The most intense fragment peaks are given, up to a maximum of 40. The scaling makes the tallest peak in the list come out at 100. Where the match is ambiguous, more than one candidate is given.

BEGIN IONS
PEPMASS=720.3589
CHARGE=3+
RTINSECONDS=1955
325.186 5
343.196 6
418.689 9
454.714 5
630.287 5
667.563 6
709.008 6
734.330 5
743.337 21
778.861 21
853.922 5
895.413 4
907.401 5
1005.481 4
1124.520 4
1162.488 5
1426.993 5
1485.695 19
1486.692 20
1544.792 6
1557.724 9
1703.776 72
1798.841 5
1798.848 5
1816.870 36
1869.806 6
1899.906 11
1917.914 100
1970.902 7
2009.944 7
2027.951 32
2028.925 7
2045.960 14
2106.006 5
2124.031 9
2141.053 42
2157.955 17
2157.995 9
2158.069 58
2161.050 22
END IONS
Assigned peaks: 325.186 b3-18, 343.196 b3, 630.287 y12^2, 734.330 y14-18^2, 743.337 y14^2, 778.861 y15^2, 1485.695 y14, 1486.692 y14 13C, 1703.776 y16, 1798.848 y17-18, 1816.870 y17, 1899.906 y18-18, 1917.914 y18, 2027.951 y19-18, 2028.925 y19-17, 2045.960 y19
Leading candidate: IQTIFAPEHGFRGDADAGEK - 0.90
Modified residues: none | Chemical formula: C95H143N27O31 | Monoisotopic mass: 2158.0443 Da | Bonds covered: 7 of 19

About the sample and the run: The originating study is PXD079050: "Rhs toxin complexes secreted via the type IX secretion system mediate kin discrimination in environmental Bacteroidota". Species sampled: Chryseobacterium nematophagum. Conditions of this sample: material: culture supernatant (secreted proteins); time: overnight culture; extract: TCA precipitation. Enzyme: trypsin. The instrument in this experiment was timsTOF HT.